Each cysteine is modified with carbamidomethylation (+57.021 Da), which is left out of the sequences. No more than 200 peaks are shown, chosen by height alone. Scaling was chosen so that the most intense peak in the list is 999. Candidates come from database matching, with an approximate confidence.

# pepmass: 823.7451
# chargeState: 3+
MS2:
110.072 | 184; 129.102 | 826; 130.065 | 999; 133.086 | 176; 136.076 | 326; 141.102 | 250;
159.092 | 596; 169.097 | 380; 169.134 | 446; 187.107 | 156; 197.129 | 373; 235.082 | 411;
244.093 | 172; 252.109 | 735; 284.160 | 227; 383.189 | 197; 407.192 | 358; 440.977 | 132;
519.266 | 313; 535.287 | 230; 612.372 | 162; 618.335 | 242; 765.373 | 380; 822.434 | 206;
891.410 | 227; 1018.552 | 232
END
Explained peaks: 407.192: y4, 535.287: y5, 1018.552: y10, 252.109: b2, 519.266: b5, 618.335: b6, 765.373: b7, 383.189: b7++, 235.082: b2-NH3, 141.102: internal-PA-CO, 169.097: internal-PA, 169.134: internal-PV-CO, 187.107: internal-SV, 197.129: internal-PV, 244.093: internal-NE, 284.160: internal-PVS, 612.372: internal-PVSSLK, 110.072: H immonium, 136.076: Y immonium, 159.092: W immonium
Hits:
1) NHPAVVM(+15.99)WSVANEPVSSLKPAGY (confidence 0.90)
Modifications: oxidation on M7; Theoretical neutral mass: 2468.2158 Da; Precursor mass error: -1.0 ppm; Share of listed intensity explained: 71%; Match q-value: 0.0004; Peptide ends: one end was not made by the enzyme

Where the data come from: Sample source (organism): Rattus norvegicus. Enzyme: trypsin.